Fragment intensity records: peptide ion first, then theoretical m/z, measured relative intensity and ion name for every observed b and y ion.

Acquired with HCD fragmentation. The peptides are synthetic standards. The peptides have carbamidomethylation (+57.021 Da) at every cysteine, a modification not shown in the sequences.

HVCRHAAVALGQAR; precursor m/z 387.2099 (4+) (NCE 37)
175.119 23 y1+
237.135 15 b2+
246.156 18 y2+
254.459 2 b6+++
345.666 24 b5++
374.215 12 y3+
381.185 64 b6++
416.703 100 b7++
431.236 82 y4+
466.238 31 b8++
501.756 8 b9++
544.320 16 y5+
553.266 6 b4+
615.357 5 y6+
690.325 3 b5+
761.362 2 b6+
832.399 6 b7+

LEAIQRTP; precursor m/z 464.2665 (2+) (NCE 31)
116.071 6 y1+
217.118 1 y2+
243.134 43 b2+
251.143 2 y4++
307.685 2 y5++
314.171 15 b3+
373.219 8 y3+
501.278 37 y4+
614.362 24 y5+
685.399 100 y6+
711.415 2 b6+
812.462 2 b7+
814.442 27 y7+

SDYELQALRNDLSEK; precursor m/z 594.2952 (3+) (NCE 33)
147.113 26 y1+
203.066 45 b2+
276.155 14 y2+
353.174 2 y6++
363.187 20 y3+
366.130 10 b3+
431.225 4 y7++
476.271 22 y4+
487.767 6 y8++
495.172 6 b4+
523.285 19 y9++
587.315 32 y10++
591.298 1 y5+
643.857 100 y11++
705.341 4 y6+
708.378 81 y12++
789.910 88 y13++
847.423 16 y14++
861.442 5 y7+
974.527 6 y8+
1045.564 11 y9+
1173.622 5 y10+
1286.706 4 y11+

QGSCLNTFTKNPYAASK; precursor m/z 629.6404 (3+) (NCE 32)
147.113 20 y1+
186.087 9 b2+
234.145 37 y2+
270.145 2 y5++
273.119 28 b3+
305.182 24 y3+
318.671 21 y6++
375.693 2 y7++
376.219 21 y4+
439.740 12 y8++
490.264 8 y9++
539.282 18 y5+
546.234 1 b5+
563.798 16 y10++
614.322 21 y11++
636.335 100 y6+
671.344 54 y12++
727.886 35 y13++
750.378 54 y7+
761.325 6 b7+
807.901 13 y14++
851.417 11 y15++
870.904 4 b16++
878.473 21 y8+
879.928 13 y16++
979.521 29 y9+
1126.589 10 y10+
1227.637 5 y11+

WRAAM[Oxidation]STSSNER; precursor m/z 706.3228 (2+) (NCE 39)
175.119 100 y1+
304.162 10 y2+
343.188 40 b2+
414.225 7 b3+
418.204 8 y3+
485.262 9 b4+
505.237 13 y4+
592.269 29 y5+
613.283 3 y11++
619.267 2 b11++
632.297 5 b5+
693.316 43 y6+
719.329 3 b6+
780.348 40 y7+
820.377 4 b7+
907.409 5 b8+
927.384 3 y8+
994.441 2 b9+
998.421 4 y9+
1069.458 10 y10+
1108.484 3 b10+
1237.527 3 b11+

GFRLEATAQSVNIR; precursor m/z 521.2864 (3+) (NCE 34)
175.119 28 y1+
288.203 8 y2+
361.198 6 b3+
388.208 7 b7++
402.246 34 y3+
423.727 3 b8++
474.282 5 b4+
501.314 33 y4+
531.272 2 b10++
588.346 100 y5+
603.325 28 b5+
674.362 38 b6+
716.405 52 y6+
775.410 33 b7+
787.442 17 y7+
846.447 26 b8+
974.505 4 b9+
1061.537 2 b10+

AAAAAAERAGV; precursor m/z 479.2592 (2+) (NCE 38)
118.086 2 y1+
143.081 100 b2+
175.108 3 y2+
214.119 82 b3+
246.145 1 y3+
285.156 20 b4+
301.666 1 y6++
337.185 2 y7++
356.193 4 b5+
402.246 9 y4+
531.289 13 y5+
602.326 33 y6+
673.363 43 y7+
744.400 24 y8+
815.437 16 y9+
886.474 1 y10+